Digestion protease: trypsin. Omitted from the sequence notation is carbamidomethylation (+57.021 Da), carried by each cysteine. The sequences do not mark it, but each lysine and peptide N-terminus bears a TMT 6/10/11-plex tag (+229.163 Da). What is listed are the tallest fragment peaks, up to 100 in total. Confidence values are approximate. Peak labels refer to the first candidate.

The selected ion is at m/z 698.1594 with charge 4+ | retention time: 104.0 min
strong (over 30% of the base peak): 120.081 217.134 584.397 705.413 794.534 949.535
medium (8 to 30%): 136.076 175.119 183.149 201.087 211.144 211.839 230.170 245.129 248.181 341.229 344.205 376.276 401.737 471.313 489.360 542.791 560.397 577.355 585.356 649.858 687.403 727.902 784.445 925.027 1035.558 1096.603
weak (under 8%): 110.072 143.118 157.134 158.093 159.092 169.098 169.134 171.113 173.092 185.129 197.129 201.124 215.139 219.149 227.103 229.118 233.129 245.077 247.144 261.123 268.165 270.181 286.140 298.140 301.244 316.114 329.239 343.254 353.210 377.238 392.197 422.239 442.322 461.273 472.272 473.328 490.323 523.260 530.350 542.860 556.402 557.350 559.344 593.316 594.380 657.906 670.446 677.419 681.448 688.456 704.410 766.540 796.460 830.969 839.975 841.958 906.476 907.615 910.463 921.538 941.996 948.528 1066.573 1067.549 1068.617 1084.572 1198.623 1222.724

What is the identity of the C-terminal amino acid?
That is arginine (R).

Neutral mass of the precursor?
The neutral mass is 2788.608 Da, from (m/z − 1.00728) × 4.

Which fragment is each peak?
175.119: y1 +R
1084.572: y9
542.791: y9++
593.316: y10++ +T
649.858: y11++ +I
727.902: y13++ +GV
784.445: y14++ +L
841.958: y15++ +D
906.476: y16++ +E
941.996: y17++ +A
343.254: b1 +L
471.313: b3 +GA
584.397: b4 +L
681.448: b5 +P
794.534: b6 +I
907.615: b7 +L
1222.724: b10 +AED
158.093: y1-NH3
1066.573: y9-H2O
1067.549: y9-NH3
556.402: a4
766.540: a6
270.181: int LGV
286.140: int DLG
316.114: int AED
341.229: int ALR
230.170: whole tag

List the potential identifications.
#1 LGALPILAEDLGVITPEVEALRDR (99%)

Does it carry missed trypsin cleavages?
1 in total, after R22.

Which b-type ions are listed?
b1, b3, b4, b5, b6, b7 and b10.

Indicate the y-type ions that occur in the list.
y1, y9, y10, y11, y13, y14, y15, y16 and y17.